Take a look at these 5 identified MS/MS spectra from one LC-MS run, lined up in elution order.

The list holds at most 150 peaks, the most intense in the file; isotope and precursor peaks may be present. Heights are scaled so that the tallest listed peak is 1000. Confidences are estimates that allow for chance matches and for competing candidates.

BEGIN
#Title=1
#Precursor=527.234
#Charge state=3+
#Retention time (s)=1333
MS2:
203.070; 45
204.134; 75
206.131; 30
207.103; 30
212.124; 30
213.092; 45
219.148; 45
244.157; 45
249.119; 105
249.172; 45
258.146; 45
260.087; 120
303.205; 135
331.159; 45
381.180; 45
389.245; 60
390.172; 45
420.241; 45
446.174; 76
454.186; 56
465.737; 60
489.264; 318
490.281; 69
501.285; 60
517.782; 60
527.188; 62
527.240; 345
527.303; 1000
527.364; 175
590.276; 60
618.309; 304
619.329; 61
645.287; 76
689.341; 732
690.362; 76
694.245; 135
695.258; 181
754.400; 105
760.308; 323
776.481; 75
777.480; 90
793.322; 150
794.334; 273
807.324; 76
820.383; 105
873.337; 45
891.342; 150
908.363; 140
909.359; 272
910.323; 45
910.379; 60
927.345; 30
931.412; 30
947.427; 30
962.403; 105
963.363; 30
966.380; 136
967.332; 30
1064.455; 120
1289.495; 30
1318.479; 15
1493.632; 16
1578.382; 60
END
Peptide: SDANKDEMAEGEVGK
Confidence: 99%
Cleavages seen: 8 of 14; Stretches of unproven order: S1-D2, A3-K5, D6-E7, G11-E12, G14-K15
Ion assignments: y2 204.134, y3 303.205, y5 489.264, y6 618.309, y7 689.341, y8 820.383, y10 1064.455, b2 203.070, b7 760.308, b8 891.342, b8++ 446.174, b9 962.403, y9-H2O 931.412, y12-NH3++ 645.287, b8-H2O 873.337

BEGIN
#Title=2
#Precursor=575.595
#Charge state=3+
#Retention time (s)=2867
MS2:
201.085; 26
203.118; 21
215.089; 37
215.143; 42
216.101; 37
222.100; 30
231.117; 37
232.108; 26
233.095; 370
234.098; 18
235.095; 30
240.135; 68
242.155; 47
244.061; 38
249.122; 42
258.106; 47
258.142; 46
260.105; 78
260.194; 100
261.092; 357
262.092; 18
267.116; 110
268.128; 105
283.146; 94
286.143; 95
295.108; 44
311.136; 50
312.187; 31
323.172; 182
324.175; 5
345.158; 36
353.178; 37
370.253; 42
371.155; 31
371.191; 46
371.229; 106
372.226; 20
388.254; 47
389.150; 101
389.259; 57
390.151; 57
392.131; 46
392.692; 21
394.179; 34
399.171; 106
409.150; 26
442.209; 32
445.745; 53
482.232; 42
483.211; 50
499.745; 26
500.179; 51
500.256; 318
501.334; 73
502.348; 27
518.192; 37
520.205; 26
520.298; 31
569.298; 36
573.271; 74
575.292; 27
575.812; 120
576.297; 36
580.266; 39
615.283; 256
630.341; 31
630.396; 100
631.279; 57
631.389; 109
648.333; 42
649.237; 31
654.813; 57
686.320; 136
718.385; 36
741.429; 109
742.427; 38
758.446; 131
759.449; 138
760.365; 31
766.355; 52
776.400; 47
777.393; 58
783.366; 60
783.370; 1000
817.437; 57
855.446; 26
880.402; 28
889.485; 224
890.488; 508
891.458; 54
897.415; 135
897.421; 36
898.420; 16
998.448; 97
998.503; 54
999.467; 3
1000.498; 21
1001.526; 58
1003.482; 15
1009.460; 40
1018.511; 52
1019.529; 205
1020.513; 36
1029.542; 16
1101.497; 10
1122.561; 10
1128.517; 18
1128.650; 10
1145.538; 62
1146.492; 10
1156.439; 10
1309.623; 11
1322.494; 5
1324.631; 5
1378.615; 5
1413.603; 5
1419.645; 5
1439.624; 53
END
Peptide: EGVMYFTNPADSTHR
Confidence: 99%
Cleavages seen: 10 of 14; Stretches of unproven order: E1-V3, S12-T13, H14-R15
Ion assignments: y4 500.256, y5 615.283, y6 686.320, y7 783.370, y8 897.415, y9 998.448, y9++ 499.745, y10 1145.538, y10++ 573.271, y11++ 654.813, y12 1439.624, b3 286.143, b13 1413.603, y7-NH3 766.355, y8-NH3 880.402, y10-NH3 1128.517, b3-H2O 268.128, b4-H2O 399.171, a3 258.142, internal PADS 371.155, internal VMY 394.179, y8 13C 898.420

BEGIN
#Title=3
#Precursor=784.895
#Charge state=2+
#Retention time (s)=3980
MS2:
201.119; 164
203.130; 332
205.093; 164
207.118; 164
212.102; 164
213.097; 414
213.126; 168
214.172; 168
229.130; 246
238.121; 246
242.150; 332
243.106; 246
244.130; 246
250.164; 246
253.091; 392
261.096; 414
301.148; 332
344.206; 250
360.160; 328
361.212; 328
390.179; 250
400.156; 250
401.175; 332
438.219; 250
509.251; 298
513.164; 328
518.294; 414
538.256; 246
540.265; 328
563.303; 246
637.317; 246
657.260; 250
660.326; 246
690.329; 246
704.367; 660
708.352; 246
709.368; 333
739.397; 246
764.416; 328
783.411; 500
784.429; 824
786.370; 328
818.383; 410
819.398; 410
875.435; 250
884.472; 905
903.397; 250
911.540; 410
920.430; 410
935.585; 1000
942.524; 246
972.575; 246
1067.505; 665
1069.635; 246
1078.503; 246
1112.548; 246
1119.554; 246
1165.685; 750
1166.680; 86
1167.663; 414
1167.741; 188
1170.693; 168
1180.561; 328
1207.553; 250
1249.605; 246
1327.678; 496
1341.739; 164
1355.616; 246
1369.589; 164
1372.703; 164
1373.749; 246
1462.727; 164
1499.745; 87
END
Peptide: QLFLFTDGEVGNTK
Confidence: 90%
Cleavages seen: 6 of 13; Stretches of unproven order: Q1-L2, F3-L4, G8-E9, V10-K14
Ion assignments: y5 518.294, y7 704.367, y8 819.398, y9 920.430, y10 1067.505, y12 1327.678, b2 242.150, y9-NH3 903.397

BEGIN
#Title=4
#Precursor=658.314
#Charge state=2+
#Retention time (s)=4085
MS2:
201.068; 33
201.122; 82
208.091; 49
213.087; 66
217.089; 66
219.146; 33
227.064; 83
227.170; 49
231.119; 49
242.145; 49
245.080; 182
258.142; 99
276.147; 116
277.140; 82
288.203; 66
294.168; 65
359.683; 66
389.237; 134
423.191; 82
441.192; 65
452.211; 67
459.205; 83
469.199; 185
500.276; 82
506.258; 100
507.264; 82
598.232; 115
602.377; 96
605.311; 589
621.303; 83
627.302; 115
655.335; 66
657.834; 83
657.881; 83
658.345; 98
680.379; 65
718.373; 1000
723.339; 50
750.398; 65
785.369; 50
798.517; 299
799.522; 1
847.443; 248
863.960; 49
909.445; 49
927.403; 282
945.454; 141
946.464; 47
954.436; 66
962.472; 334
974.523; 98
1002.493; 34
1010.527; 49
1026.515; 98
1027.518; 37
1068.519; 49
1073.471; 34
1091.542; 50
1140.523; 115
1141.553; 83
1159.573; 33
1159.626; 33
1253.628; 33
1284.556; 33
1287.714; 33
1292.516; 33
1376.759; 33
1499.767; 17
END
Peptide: [Gln->pyro-Glu]-QLEDEISELEK
Confidence: 98%
Cleavages seen: 5 of 10; Stretches of unproven order: Q1-E3, S7-E8, L9-K11
Ion assignments: y3 389.237, y5 605.311, y7 847.443, y8 962.472, b4 469.199, b5 598.232, b8 927.403, y2-H2O 258.142, y4-H2O 500.276, y8-NH3 945.454, y8-NH3 13C 946.464

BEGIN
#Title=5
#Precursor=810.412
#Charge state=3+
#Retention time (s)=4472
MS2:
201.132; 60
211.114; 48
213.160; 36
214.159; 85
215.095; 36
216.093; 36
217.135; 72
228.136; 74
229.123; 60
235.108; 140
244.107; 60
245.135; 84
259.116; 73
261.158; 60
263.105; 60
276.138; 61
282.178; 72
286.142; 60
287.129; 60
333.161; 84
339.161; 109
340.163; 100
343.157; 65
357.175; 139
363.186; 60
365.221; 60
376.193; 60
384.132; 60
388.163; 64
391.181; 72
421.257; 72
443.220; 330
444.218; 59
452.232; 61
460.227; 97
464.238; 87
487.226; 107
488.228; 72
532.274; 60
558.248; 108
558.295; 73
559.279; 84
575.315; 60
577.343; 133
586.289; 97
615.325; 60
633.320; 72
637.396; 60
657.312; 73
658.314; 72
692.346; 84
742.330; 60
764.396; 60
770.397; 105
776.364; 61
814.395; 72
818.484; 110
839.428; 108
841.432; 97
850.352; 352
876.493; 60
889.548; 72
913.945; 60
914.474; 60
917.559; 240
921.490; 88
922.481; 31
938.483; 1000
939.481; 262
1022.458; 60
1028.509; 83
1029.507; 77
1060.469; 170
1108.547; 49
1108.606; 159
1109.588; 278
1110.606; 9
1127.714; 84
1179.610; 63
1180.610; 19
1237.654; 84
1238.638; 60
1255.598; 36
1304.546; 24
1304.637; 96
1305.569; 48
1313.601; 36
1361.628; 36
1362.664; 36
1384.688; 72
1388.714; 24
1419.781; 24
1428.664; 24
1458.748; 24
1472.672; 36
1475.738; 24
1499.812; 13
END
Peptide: QLDFVLDSQFQGLPALVDHMR
Confidence: 90%
Cleavages seen: 9 of 20; Stretches of unproven order: Q1-D3, F4-V5, L6-Q11, G12-L13, H19-R21
Ion assignments: y3 443.220, y4 558.248, y5 657.312, y6 770.397, y7 841.432, y8 938.483, y10 1108.606, y16++ 913.945, b3 357.175, b3-H2O 339.161, b4-NH3 487.226, b5-NH3 586.289, b7-NH3 814.395, b9-H2O 1028.509, b11-NH3 1304.637, b12-NH3 1361.628, a2 214.159, internal LPA 282.178, internal DHM 384.132, b4-NH3 13C 488.228, y8 13C 939.481, b9-H2O 13C 1029.507

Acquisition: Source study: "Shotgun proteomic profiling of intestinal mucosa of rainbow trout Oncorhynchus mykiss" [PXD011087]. Sampled organism(s): Oncorhynchus mykiss. The sample: material: posterior intestinal mucosa; treatment: Yersinia ruckeri biotype 2 (A7959-11) bath exposure; time: 3 days post exposure; extract: FASP tryptic digest. Protein digestion was performed with trypsin. Instrument: TripleTOF 5600.